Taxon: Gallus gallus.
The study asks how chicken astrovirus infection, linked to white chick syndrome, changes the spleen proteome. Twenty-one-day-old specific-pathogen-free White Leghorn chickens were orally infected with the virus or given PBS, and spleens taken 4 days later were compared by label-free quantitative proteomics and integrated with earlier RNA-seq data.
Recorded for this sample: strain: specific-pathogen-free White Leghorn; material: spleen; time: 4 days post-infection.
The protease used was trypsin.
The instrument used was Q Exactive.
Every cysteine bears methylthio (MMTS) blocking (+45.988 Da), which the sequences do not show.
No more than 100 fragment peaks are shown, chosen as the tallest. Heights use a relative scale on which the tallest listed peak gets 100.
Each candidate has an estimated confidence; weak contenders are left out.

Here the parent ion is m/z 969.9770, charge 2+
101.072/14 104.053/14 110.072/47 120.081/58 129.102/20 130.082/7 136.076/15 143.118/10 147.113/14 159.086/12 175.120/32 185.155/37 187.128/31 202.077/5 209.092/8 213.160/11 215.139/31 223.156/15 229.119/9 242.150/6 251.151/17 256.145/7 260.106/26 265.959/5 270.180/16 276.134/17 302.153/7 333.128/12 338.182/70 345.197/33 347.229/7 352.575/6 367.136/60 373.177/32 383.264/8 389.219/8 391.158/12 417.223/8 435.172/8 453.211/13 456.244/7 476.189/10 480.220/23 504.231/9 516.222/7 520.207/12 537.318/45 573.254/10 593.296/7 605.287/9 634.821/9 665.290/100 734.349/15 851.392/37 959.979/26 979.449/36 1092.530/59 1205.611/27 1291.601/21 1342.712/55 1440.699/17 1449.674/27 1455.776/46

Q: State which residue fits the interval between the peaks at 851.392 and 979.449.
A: The gap comes to 128.057. The residue that fits is glutamine (Q), residue mass 128.059.

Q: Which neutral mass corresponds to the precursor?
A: 1937.939 Da, obtained as 2 × (m/z − 1.00728).

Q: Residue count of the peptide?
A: Number of residues: 16.

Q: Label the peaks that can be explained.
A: 101.072 = immonium Q, 120.081 = immonium F, 136.076 = immonium Y, 175.120 = y1, 215.139 = b2, 338.182 = y2, 389.219 = internal-LFQ, 391.158 = internal-FQD, 453.211 = y3, 520.207 = internal-FQDE, 605.287 = b5, 665.290 = y5, 734.349 = b6, 851.392 = y7, 979.449 = y8, 1092.530 = y9, 1205.611 = y10, 1449.674 = y12

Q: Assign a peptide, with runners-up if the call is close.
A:
1. TLFQDEILQSVPDDYR (confidence 99%)

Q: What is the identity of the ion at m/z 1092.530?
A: At m/z 1092.530 the ion is y9, which denotes the last 9 residues (LQSVPDDYR), charge 1+.

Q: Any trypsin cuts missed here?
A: No missed cleavages.

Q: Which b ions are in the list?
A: b2, b5 and b6.